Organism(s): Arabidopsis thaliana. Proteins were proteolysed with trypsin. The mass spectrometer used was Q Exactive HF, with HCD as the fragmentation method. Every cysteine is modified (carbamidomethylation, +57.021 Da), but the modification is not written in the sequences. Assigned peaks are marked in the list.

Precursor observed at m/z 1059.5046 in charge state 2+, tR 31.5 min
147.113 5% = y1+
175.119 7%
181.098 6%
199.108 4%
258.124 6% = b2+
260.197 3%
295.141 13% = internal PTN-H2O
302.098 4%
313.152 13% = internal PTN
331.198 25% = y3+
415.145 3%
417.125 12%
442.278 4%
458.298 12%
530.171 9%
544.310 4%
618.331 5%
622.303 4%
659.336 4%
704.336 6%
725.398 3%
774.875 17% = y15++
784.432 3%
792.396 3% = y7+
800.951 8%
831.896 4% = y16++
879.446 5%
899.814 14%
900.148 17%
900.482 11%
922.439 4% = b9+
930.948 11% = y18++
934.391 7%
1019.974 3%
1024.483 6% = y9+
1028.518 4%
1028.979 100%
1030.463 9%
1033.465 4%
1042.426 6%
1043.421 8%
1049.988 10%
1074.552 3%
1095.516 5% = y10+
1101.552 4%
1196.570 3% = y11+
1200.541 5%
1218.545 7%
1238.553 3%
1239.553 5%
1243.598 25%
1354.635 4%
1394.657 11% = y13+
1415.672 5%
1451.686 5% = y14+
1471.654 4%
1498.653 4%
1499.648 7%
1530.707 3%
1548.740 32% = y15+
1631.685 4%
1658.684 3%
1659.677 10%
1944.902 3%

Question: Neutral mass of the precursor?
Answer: 2116.995 Da [(m/z − 1.00728) × 2].

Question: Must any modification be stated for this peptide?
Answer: No reportable modification.

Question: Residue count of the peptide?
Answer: 20 residues long.

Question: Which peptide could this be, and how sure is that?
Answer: AWPTNPGPTTATMTCTVPSK
Chance of being right: 99%

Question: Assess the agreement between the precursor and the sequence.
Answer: Computed m/z 1059.5034, giving +1.2 ppm error.

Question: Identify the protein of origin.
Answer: Pollen Ole e 1 allergen and extensin family protein (At2g34700, A0A178W0Z3), residues 117 to 136; it is shared, with other genes numbering 2.

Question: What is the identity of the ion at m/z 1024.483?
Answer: The signal at m/z 1024.483 is annotated y9+: the last 9 residues (TMTCTVPSK), charge 1+.

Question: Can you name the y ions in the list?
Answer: y1, y3, y7, y9, y10, y11, y13, y14, y15, y16 and y18.